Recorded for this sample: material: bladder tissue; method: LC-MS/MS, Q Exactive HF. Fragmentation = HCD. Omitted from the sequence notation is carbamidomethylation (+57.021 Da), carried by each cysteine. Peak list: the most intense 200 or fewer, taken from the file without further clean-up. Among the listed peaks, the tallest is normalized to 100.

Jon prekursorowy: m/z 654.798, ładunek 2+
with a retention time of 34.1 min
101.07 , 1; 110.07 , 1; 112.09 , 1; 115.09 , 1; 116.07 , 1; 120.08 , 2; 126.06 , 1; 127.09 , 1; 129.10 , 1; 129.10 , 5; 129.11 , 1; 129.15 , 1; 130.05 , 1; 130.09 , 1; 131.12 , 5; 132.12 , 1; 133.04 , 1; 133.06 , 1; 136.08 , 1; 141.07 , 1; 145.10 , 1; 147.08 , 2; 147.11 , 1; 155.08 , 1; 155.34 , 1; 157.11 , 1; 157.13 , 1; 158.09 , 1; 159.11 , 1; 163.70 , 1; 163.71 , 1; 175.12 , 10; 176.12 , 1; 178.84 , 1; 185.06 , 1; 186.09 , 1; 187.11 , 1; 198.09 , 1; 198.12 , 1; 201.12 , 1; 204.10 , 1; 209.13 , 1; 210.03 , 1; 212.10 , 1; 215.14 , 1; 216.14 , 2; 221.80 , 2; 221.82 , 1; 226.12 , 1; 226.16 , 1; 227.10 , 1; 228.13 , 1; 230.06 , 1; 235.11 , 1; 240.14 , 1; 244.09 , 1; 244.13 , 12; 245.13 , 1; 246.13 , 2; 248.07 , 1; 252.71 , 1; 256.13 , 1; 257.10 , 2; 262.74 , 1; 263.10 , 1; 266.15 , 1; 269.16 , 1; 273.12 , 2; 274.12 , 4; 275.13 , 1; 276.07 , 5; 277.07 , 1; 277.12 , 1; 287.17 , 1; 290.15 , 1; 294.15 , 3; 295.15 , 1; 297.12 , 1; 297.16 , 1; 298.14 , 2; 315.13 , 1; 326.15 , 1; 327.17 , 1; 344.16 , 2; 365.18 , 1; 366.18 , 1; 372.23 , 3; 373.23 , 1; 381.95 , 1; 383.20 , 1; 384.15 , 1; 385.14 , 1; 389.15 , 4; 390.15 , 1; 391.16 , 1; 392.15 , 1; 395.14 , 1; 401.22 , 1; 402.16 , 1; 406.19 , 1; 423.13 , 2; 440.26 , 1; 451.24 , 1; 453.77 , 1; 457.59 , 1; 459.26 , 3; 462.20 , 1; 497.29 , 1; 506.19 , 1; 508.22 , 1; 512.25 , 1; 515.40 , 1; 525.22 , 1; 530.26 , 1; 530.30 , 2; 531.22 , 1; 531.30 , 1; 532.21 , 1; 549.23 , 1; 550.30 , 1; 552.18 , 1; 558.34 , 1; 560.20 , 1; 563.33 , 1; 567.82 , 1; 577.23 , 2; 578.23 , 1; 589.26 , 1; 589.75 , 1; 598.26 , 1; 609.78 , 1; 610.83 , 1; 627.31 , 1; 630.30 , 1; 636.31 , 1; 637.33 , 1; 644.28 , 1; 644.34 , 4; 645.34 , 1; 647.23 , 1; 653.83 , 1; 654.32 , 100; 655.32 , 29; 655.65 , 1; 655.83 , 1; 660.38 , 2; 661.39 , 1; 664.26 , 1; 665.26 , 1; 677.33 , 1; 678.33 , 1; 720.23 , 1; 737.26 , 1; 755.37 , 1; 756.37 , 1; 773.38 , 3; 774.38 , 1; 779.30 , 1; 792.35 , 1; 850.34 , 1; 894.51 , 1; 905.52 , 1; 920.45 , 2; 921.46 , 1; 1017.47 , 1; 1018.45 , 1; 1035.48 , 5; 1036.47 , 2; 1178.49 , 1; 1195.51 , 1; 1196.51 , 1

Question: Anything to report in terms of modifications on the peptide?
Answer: No.

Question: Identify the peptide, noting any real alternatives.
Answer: ICDFENASKPQ [almost certain, 99%]

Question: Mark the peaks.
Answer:
101.07,immonium Q
120.08,immonium F
130.05,y1-NH3
133.04,immonium C(cam)
147.08,y1
158.09,int NA-CO
186.09,int NA
198.12,int SK-H2O
216.14,int SK
226.12,y2-H2O
226.16,int KP
227.10,y2-NH3
235.11,int DF-CO
244.09,int EN
244.13,y2
245.13,y2 isotope
246.13,a2
248.07,int CD-CO
263.10,int DF
269.16,int ASK-H2O
273.12,int NAS
274.12,b2
275.13,b2 isotope
276.07,int CD
277.07,int CD isotope
277.12,int FE
287.17,int ASK
297.12,int ENA-H2O
315.13,int ENA
372.23,y3
373.23,y3 isotope
389.15,b3
390.15,b3 isotope
391.16,int FEN
392.15,int DFE
401.22,int NASK
402.16,int ENAS
423.13,int CDF
459.26,y4
462.20,int FENA
506.19,int DFEN
530.30,y5
531.30,y5 isotope
552.18,int CDFE
589.26,y10-H2O(2+)
589.75,y10-NH3(2+)
598.26,y10(2+)
627.31,y6-NH3
644.34,y6
645.34,y6 isotope
755.37,y7-H2O
756.37,y7-H2O isotope
773.38,y7
774.38,y7 isotope
850.34,b7
920.45,y8
921.46,y8 isotope
1017.47,y9-H2O
1018.45,y9-NH3
1035.48,y9
1036.47,y9 isotope
1178.49,y10-NH3
1195.51,y10
1196.51,y10 isotope